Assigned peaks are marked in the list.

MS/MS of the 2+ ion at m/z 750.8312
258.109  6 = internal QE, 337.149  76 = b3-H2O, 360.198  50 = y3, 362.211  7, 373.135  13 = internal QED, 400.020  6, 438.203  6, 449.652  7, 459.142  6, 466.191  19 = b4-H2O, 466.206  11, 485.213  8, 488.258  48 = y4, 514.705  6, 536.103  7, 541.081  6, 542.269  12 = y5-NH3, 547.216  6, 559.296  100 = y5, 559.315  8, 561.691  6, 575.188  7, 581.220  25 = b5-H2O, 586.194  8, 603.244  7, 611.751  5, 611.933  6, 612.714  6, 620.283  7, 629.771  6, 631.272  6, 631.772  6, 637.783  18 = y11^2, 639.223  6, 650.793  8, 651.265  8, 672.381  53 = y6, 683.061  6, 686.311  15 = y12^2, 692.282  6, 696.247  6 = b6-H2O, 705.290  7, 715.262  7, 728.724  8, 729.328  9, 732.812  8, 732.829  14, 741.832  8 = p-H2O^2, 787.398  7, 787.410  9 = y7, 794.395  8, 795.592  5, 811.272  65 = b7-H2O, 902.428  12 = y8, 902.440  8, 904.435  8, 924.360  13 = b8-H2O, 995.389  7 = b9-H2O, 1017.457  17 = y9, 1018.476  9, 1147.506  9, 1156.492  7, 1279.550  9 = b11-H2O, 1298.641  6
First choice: EPQEDDDLAQRGQ (prob. 99%)
Modified residues: none
Chemical formula: C59H93N19O27
Monoisotopic mass: 1499.6488 Da
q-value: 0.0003
Residues whose order the peaks leave open: Q3-E4, R11-Q13

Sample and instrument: The material is from Mus musculus. Sample conditions: material: kidney; extract: endogenous peptide extract. Take into account that no protease digestion was applied to these peptides. Spectrometer: timsTOF HT.